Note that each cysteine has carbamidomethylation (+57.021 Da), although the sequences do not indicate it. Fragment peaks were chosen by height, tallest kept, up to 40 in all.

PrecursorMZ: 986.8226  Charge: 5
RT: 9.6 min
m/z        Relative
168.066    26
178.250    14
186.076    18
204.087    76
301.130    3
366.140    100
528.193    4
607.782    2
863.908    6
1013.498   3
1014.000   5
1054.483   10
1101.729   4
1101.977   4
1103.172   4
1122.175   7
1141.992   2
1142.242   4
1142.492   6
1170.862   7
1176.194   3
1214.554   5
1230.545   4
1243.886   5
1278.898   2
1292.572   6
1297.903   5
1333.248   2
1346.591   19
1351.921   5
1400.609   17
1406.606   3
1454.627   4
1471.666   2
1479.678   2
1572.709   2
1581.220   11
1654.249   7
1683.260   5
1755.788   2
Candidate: unknown

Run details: Sample from Homo sapiens. Conditions of this sample: material: blood plasma IgG; clinical group: healthy control. The digest was prepared with trypsin. Instrument: Orbitrap Fusion Lumos (fragmentation by HCD).